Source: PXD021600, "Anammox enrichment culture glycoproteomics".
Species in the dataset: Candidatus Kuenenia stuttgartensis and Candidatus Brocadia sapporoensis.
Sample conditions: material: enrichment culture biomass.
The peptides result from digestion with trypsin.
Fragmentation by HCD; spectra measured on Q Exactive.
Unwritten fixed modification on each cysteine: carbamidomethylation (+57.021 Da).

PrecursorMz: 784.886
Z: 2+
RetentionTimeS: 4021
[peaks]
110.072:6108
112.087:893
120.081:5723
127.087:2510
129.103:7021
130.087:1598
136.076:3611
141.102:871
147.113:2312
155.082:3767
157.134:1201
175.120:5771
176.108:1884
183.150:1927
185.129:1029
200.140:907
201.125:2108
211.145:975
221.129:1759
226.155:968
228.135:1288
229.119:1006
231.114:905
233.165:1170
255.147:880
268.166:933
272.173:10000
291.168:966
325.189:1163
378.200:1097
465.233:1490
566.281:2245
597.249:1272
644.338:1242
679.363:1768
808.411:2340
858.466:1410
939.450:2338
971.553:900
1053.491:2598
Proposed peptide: FTGPLNMEITSSGSK 0.99
Mods: none; Calculated mass: 1567.7552 Da; Backbone bonds with an ion: 9 of 14; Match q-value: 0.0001; From protein: Putative assembly protein (KsCSTR_37230, Q1Q6A1); Residues: 393-407; Order not fixed by the main ion series: F1-L5, G13-S14
Assignments: 120.08 = imm F, 129.10 = y1-H2O, 130.09 = y1-NH3, 147.11 = y1, 221.13 = a2, 231.11 = b2-H2O, 268.17 = int. GPL, 291.17 = y3, 325.19 = int. PLN, 378.20 = y4, 465.23 = y5, 566.28 = y6, 679.36 = y7, 808.41 = y8, 939.45 = y9, 1053.49 = y10